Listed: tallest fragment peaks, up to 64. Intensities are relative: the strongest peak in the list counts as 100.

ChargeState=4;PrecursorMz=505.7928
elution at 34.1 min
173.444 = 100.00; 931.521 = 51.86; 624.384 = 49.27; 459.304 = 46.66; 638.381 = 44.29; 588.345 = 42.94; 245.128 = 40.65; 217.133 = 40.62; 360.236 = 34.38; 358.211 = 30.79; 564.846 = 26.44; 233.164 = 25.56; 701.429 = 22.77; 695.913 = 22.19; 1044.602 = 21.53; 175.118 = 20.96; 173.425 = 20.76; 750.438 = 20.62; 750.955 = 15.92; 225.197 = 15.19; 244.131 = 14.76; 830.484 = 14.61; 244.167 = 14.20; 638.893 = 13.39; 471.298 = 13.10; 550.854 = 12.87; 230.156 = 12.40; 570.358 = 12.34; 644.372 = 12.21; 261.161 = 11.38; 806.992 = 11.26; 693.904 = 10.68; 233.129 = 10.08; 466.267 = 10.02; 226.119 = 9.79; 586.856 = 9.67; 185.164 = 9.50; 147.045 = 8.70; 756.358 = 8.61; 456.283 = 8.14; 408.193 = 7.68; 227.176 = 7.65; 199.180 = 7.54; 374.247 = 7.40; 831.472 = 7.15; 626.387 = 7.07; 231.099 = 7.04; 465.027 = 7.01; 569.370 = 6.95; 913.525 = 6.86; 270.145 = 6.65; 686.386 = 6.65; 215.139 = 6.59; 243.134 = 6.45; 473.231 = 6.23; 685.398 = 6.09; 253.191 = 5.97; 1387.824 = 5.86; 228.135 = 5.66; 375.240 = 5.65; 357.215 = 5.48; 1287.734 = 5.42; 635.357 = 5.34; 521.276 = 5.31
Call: YPFLLVDKITELEVGKR
Assignment confidence: 99%
Formula: C95H154N22O26
Mass error: +0.8 ppm
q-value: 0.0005
Taxon: Clostridioides difficile
Residues whose order the peaks leave open: P2-F3, G15-K16
Fragment annotation:
ion	m/z
y1	175.12
y4^2+	230.16
a2	233.13
int(DKI)	357.22
int(PFL)	358.21
y3	360.24
int(FLL)	374.25
b3	408.19
int(LVDK)	456.28
y4	459.30
y16^4+	465.03
y8^2+	466.27
int(PFLL)	471.30
b4	521.28
y10^2+	586.86
y5	588.35
y11-H2O^2+	635.36
y11^2+	644.37
y12-NH3^2+	685.40
y12^2+	693.90
y6	701.43
y13^2+	750.44
y14^2+	806.99
y7	830.48
y8-H2O	913.53
y8	931.52
y9	1044.60
y11	1287.73

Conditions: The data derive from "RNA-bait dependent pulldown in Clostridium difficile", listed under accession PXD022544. The sample under study is from Clostridioides difficile 630. Experimental condition: strain: 630; material: cell lysate; extract: RNA-bait pull-down eluate (streptavidin beads). The digest was prepared with trypsin. Instrument: Orbitrap Fusion; fragmentation: HCD.